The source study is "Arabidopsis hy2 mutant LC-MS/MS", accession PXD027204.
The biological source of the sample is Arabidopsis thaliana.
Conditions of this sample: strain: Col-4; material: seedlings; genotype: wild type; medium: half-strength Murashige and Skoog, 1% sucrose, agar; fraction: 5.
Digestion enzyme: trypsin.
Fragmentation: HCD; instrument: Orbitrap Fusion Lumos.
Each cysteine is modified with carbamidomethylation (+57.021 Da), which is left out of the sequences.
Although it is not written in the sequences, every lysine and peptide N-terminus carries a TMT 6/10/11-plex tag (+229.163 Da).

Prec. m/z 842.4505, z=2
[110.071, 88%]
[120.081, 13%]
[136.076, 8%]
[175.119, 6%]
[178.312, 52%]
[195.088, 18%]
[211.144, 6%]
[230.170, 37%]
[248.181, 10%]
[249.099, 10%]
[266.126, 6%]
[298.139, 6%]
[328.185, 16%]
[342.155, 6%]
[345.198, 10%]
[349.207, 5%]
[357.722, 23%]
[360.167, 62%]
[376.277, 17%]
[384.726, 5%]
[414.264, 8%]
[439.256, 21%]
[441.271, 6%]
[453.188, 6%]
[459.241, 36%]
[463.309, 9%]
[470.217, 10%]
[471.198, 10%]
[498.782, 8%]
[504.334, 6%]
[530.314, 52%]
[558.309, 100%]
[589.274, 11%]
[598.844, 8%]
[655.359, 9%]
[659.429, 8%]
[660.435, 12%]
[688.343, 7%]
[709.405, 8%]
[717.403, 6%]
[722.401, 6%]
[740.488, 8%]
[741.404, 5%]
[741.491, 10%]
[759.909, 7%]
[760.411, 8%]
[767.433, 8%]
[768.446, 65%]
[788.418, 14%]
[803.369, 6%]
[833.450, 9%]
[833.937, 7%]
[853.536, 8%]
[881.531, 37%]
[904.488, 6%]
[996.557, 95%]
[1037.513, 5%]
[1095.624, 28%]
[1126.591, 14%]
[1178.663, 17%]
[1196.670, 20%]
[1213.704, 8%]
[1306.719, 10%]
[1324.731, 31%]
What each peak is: 558.309: b3, 996.557: b7, 110.071: imm H, 768.446: b5, 360.167: y3, 530.314: a3, 881.531: b6, 230.170: cleaved tag, 459.241: b2, 1324.731: b10, 1095.624: b8, 439.256: internal PLID, 1196.670: b9, 195.088: internal HG, 1178.663: b9-H2O, 328.185: internal IDV, 1126.591: y10, 120.081: imm F, 589.274: y5, 345.198: b1, 471.198: y4-NH3, 1306.719: b10-H2O, 470.217: y4-H2O, 833.450: prec-H2O++, 655.359: b4, 760.411: b12++ M+1, 853.536: a6, 688.343: y6, 833.937: prec-NH3++, 759.909: b12++, 803.369: y7, 441.271: internal LIDV, 722.401: b11-H2O++, 266.126: internal QH, 342.155: y3-H2O, 211.144: internal PL
Peptide matches:
1. DNVPLIDVTQHGF (0.99)
PTMs: only the fixed ones; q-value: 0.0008; Observed mass: 1682.886 Da; Specificity: one end was not made by the enzyme; Residues whose order the peaks leave open: H11-G12